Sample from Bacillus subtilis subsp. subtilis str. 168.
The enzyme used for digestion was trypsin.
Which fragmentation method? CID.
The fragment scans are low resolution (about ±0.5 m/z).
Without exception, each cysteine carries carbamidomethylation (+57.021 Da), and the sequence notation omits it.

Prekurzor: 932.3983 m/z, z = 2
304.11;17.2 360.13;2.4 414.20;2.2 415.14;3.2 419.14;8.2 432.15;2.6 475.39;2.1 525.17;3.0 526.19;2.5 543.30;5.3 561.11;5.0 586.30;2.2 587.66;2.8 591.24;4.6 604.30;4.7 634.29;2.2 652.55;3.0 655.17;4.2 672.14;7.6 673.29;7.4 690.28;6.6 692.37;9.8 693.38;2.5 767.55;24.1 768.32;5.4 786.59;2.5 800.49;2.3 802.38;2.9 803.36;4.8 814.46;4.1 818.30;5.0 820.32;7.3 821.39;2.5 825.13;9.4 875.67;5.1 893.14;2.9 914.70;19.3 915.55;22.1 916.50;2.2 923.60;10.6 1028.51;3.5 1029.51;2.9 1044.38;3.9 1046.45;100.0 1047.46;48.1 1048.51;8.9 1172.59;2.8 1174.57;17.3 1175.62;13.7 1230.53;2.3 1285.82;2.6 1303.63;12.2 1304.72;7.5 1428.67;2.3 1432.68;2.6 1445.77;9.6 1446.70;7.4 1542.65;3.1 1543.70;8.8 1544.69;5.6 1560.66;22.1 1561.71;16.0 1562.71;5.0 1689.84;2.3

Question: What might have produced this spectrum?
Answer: NTDTEEKPEQTGDDER
P(correct): 0.99

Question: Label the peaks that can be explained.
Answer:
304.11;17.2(y2) 360.13;2.4(?) 414.20;2.2(b4-H2O) 415.14;3.2(b4-NH3) 419.14;8.2(y3) 432.15;2.6(b4) 475.39;2.1(y8++) 525.17;3.0(?) 526.19;2.5(?) 543.30;5.3(b5-H2O) 561.11;5.0(b5) 586.30;2.2(?) 587.66;2.8(?) 591.24;4.6(y5) 604.30;4.7(?) 634.29;2.2(?) 652.55;3.0(y11++) 655.17;4.2(?) 672.14;7.6(b6-H2O) 673.29;7.4(?) 690.28;6.6(b6) 692.37;9.8(y6) 693.38;2.5(y6 13C) 767.55;24.1(y13++) 768.32;5.4(?) 786.59;2.5(?) 800.49;2.3(b7-H2O) 802.38;2.9(y7-H2O) 803.36;4.8(y7-NH3) 814.46;4.1(?) 818.30;5.0(b7) 820.32;7.3(y7) 821.39;2.5(y7 13C) 825.13;9.4(y14++) 875.67;5.1(?) 893.14;2.9(?) 914.70;19.3(?) 915.55;22.1(b8) 916.50;2.2(b8 13C) 923.60;10.6(prec-H2O++) 1028.51;3.5(y9-H2O) 1029.51;2.9(?) 1044.38;3.9(b9) 1046.45;100.0(y9) 1047.46;48.1(y9 13C) 1048.51;8.9(?) 1172.59;2.8(b10) 1174.57;17.3(y10) 1175.62;13.7(y10 13C) 1230.53;2.3(?) 1285.82;2.6(?) 1303.63;12.2(y11) 1304.72;7.5(y11 13C) 1428.67;2.3(b13-NH3) 1432.68;2.6(y12) 1445.77;9.6(b13) 1446.70;7.4(b13 13C) 1542.65;3.1(b14-H2O) 1543.70;8.8(b14-NH3) 1544.69;5.6(b14-NH3 13C) 1560.66;22.1(b14) 1561.71;16.0(b14 13C) 1562.71;5.0(?) 1689.84;2.3(b15)

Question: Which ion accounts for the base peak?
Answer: The identity of the m/z 1046.45 peak is y9: the last 9 residues (PEQTGDDER), charge 1+.

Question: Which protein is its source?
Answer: Phage-like element PBSX protein XkdF (xkdF, P54326), residues 211 to 226.

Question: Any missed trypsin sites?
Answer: Missed sites: 0.